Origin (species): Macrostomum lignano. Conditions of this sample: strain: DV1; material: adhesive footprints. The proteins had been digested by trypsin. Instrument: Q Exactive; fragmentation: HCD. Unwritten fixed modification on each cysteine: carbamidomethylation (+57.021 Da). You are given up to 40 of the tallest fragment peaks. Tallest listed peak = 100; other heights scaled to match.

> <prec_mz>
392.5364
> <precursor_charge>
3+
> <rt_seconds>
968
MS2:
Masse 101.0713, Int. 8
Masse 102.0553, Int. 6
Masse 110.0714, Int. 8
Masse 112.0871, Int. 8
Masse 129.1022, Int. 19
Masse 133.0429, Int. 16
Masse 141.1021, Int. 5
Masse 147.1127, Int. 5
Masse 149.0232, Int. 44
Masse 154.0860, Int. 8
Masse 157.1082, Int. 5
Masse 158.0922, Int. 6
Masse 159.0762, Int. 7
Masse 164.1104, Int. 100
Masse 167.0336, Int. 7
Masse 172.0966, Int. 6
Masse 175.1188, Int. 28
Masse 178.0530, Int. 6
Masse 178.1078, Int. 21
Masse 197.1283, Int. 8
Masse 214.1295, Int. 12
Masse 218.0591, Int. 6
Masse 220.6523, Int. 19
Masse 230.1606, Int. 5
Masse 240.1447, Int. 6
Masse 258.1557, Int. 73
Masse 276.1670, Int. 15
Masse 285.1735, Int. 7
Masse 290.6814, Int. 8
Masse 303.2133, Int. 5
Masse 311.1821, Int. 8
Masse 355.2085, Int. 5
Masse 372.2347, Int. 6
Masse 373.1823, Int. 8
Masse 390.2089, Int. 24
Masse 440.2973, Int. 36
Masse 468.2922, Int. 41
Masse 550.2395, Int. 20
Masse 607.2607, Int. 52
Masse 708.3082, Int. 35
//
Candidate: RTPITGCNTR, 99%
Modifications: only the fixed ones
Elemental formula: C46H82N18O16S
Precursor mass error: -0.3 ppm
Backbone bonds with an ion: 8 of 9
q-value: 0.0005
Measured neutral mass: 1174.587 Da
Assignments: immonium R-NH3 = 112.0871, immonium C(cam) = 133.0429, y1-H2O = 157.1082, y1-NH3 = 158.0922, internal-TG = 159.0762, y1 = 175.1188, b3++ = 178.1078, internal-GC = 218.0591, a2 = 230.1606, b2-H2O = 240.1447, b2 = 258.1557, y2 = 276.1670, b5++ = 285.1735, b3 = 355.2085, y3-NH3 = 373.1823, y3 = 390.2089, a4 = 440.2973, b4 = 468.2922, y4 = 550.2395, y5 = 607.2607, y6 = 708.3082